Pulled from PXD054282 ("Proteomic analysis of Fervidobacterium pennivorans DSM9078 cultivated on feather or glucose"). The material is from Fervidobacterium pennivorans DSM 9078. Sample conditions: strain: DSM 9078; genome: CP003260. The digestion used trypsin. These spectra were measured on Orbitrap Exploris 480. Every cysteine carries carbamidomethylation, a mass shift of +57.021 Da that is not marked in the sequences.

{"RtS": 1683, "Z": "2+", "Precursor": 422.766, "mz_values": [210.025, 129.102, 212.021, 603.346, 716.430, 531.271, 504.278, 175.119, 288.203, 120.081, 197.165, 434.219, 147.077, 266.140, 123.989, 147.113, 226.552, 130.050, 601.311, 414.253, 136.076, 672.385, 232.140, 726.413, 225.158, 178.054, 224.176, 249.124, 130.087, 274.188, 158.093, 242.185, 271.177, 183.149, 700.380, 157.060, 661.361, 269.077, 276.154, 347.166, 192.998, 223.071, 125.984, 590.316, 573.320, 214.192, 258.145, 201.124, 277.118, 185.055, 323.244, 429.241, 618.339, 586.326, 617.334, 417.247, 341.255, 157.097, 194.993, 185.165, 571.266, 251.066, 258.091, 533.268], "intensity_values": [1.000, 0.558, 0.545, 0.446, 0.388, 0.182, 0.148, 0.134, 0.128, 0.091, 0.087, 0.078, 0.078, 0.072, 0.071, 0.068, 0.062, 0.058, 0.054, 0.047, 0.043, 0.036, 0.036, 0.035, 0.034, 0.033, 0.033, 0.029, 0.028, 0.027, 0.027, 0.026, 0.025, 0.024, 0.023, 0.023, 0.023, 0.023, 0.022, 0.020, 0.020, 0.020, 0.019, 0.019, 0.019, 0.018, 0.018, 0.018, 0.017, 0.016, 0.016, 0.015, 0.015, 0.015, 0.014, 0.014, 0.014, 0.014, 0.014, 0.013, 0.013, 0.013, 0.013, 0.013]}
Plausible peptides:
  KLVSELR (uncertain, 50%)
  KIVSELR (uncertain, 50%)
I/L variants: identical fragment masses.
Measured neutral mass: 843.517 Da
Annotated peaks (best match): 175.12 y1; 288.20 y2; 417.25 y3; 504.28 y4; 603.35 y5; 716.43 y6; 242.19 b2; 341.26 b3; 158.09 y1-NH3; 271.18 y2-NH3; 224.18 b2-H2O; 225.16 b2-NH3; 323.24 b3-H2O; 214.19 a2; 414.25 prec-NH3++